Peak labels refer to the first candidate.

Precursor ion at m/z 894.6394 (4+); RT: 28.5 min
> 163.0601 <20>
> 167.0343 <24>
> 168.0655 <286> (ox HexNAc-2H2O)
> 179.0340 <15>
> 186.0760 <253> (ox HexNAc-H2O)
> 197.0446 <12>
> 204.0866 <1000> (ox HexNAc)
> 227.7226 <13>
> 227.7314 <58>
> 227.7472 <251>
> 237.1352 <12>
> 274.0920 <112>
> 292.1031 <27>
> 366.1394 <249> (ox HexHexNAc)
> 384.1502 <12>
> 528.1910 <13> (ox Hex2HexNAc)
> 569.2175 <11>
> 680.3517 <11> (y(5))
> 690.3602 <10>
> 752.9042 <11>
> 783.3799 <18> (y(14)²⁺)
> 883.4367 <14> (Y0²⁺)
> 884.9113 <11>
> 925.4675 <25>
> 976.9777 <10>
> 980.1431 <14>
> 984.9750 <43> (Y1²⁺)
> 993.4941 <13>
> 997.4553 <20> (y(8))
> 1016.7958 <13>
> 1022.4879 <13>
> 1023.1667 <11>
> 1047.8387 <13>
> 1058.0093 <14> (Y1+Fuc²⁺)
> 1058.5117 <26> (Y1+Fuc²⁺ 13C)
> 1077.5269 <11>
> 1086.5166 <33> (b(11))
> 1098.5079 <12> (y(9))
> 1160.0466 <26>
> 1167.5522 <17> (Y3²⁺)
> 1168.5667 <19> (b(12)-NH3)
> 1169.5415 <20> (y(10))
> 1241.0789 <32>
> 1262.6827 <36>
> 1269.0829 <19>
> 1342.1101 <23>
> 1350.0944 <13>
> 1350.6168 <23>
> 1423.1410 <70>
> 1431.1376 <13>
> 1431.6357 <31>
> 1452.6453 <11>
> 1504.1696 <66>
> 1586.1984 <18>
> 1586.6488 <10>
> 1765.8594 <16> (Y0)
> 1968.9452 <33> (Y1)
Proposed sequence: ISPGKNATGMEVGWYR plus an N-glycan near 1810 Da; its composition is open
Confidence: 90%
Measured neutral mass: 3574.528 Da

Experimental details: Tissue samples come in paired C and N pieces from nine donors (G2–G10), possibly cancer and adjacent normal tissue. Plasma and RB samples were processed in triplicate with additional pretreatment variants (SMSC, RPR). The digest was prepared with trypsin. Spectra were acquired by HCD fragmentation.